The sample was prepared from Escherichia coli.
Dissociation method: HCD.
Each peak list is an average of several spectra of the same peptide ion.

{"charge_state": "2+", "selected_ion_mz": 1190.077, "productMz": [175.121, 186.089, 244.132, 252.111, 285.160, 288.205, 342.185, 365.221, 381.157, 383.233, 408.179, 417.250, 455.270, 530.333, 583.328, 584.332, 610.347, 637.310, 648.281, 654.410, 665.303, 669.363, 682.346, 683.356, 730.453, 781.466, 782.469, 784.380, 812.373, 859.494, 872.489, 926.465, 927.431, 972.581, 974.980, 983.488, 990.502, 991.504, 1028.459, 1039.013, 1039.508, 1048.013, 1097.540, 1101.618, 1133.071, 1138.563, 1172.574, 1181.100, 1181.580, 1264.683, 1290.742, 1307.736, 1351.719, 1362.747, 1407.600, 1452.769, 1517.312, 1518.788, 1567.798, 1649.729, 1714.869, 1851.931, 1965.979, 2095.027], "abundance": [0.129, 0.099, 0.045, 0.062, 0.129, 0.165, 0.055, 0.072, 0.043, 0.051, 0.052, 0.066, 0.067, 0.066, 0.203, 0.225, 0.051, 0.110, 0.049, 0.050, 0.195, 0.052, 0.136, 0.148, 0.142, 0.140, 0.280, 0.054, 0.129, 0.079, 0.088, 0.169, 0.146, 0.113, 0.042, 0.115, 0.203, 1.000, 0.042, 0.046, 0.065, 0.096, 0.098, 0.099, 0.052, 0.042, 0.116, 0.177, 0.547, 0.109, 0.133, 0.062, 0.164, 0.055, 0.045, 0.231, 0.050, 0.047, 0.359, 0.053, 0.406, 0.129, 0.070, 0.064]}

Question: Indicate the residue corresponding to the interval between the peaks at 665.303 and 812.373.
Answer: That is a gap of 147.070, so it matches phenylalanine (F) (residue mass 147.068).

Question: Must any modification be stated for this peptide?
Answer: No modification to report.

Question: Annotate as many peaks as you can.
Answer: 175.121 y1, 186.089 b2, 252.111 int. NH, 285.160 b3, 288.205 y2, 381.157 int. ENH, 417.250 y3, 530.333 y4, 637.310 a6, 648.281 b6-NH3, 665.303 b6, 730.453 y6, 784.380 a7, 812.373 b7, 859.494 y7, 926.465 y15++, 972.581 y8, 974.980 y16-NH3++, 983.488 y16++, 1028.459 b9, 1039.013 y17-H2O++, 1039.508 y17-NH3++, 1048.013 y17++, 1097.540 y18++, 1101.618 y9, 1133.071 y19++, 1181.100 p-H2O++, 1181.580 p-NH3++, 1264.683 y10, 1351.719 y11, 1407.600 b12, 1452.769 y12, 1567.798 y13, 1649.729 b14, 1714.869 y14, 1851.931 y15, 1965.979 y16, 2095.027 y17

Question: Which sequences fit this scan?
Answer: NAVENHFDTSYELESLLELR
Est. probability: 99%
Other contenders: n/a